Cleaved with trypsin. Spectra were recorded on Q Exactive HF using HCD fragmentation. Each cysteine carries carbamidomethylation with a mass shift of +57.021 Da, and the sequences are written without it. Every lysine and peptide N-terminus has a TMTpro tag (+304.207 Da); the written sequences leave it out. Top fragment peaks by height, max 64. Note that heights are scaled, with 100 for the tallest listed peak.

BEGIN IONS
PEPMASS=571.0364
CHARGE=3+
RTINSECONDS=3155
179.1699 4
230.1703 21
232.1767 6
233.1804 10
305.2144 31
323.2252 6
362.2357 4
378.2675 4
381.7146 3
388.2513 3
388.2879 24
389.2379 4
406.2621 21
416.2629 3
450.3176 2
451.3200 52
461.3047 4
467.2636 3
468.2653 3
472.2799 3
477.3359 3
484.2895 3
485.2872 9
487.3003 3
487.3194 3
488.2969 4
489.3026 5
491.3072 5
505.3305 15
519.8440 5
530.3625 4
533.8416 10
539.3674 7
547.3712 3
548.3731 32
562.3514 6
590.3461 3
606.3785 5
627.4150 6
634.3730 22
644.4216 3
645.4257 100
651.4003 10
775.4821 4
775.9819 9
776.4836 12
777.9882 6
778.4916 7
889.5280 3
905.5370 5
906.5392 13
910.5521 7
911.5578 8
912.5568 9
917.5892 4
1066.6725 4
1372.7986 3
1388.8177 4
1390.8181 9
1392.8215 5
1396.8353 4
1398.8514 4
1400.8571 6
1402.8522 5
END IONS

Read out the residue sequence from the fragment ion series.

The uncharged mass of the precursor at m/z 571.0364 (3+) is 1710.087 Da.

y ions read from the C-terminal end; the starting point is water plus a proton (19.018):
y1 451.3200: +432.3022 = K(+304.21)
y2 548.3731: +97.0531 = P
y3 645.4257: +97.0526 = P
MH+ exceeds the last y ion by 1065.67, corresponding to residues left unassigned

b ladder from the N-terminus, baseline proton = 1.007:
b1 406.2621: +405.2548 = T with the terminal +304.21
b2 505.3305: +99.0684 = V
b3 634.3730: +129.0425 = E
b4 1066.6725: +432.2995 = K(+304.21)
Whole peptide (MH+, less water) minus the last b ion: 626.41 = residues left unassigned

The sequence assigned to this spectrum is TVEKPPK, and its computed mass is 1710.086 Da.

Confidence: 99%
Explained peaks:
tag ion 305.2144
a_1 378.2675
b_1 406.2621
y_1 451.3200
a_2 477.3359
b_2-H2O 487.3194
b_2 505.3305
y_2-H2O 530.3625
b_4++ 533.8416
y_4++ 539.3674
y_2 548.3731
int(EK) 562.3514
a_3 606.3785
y_3-H2O 627.4150
b_3 634.3730
y_6-H2O++ 644.4216
y_3 645.4257
b_4 1066.6725